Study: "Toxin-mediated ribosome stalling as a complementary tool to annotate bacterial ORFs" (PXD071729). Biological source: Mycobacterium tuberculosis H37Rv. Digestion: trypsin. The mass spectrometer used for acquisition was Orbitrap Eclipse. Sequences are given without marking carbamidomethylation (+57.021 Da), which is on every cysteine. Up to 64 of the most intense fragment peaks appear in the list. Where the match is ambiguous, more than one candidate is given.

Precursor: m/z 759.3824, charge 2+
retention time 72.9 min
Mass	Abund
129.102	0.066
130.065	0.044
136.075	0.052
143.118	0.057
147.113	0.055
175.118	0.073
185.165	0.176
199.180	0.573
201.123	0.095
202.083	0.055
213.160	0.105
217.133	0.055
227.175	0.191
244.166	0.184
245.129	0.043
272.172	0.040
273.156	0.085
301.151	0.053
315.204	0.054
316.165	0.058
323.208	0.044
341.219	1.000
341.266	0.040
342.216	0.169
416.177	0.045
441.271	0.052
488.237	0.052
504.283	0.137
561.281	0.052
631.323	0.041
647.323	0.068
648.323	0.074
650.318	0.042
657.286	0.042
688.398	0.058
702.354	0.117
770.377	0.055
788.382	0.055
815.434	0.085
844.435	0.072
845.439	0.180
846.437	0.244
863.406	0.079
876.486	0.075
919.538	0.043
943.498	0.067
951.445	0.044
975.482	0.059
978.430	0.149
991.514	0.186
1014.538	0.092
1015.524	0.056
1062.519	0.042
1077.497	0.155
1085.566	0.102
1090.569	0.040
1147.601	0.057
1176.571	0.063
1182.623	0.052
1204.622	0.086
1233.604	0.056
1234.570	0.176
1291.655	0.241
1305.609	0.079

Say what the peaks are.
- 175.118: y1 +R
- 272.172: y2 +P
- 647.323: y5 +NNF
- 863.406: y7 +TD
- 978.430: y8 +D
- 1077.497: y9 +V
- 1176.571: y10 +V
- 1305.609: y11 +E
- 213.160: b2 +LV
- 441.271: b4 +EV
- 185.165: a2

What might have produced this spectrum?
1. LVEVVDTDNNFPR: confident
Probable co-eluting peptide: ILSGGVDSTALYPPK (2+, m/z 759.42): y1 147.113, b2 227.175, y2 244.166, y3 341.219, y4 504.283, y8 876.486, y9 991.514, y11 1147.601, y12 1204.622, y13 1291.655